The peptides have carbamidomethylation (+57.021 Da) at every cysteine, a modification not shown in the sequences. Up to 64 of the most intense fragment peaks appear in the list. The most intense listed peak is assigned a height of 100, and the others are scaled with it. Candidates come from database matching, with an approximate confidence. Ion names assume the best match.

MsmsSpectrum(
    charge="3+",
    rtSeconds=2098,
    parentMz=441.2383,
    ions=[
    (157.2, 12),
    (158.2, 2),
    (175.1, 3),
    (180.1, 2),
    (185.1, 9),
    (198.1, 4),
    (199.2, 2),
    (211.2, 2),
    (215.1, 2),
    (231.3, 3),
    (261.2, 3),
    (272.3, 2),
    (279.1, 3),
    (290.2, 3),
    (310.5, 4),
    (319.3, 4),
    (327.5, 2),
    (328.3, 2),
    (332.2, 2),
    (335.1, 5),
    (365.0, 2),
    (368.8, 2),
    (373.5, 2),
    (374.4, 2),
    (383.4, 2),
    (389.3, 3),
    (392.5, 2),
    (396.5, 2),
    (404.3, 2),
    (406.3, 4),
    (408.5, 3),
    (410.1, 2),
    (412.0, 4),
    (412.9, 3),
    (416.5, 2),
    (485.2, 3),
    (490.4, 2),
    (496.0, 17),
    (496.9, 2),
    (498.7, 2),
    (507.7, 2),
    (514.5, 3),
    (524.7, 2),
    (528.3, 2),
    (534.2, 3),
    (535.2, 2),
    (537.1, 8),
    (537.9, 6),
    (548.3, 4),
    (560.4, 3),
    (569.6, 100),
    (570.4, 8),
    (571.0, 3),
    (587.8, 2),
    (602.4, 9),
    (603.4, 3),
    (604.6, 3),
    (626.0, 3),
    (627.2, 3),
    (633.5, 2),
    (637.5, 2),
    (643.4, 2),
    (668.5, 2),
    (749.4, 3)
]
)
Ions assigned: 335.1: y3 +TSK, 406.3: y4 +A, 534.2: y5 +K, 496.0: y9++, 569.6: y10++ +M[Oxidation], 185.1: b2 +AL, 157.2: a2
Peptide: ALM[Oxidation]DEIVKATSK (confidence 0.99)
Modified residues: oxidation on M3
Formula: C56H100N14O20S
Theoretical neutral mass: 1320.6959 Da
Explained intensity: 48%
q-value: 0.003
Protein match: Phosphoglycerate kinase 2 (PGK2, Q6RI85)
Residues: 354-365
Species: Sus scrofa
Measured neutral mass: 1320.693 Da
Order not shown by the fragments: A1-L2, D4-V7, T10-K12

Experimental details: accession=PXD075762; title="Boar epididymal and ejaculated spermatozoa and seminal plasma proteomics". Biological source: Sus scrofa domesticus. Digestion protease: trypsin. Spectra were recorded on LTQ Orbitrap Velos using CID fragmentation. The fragment scans are low resolution (about ±0.5 m/z).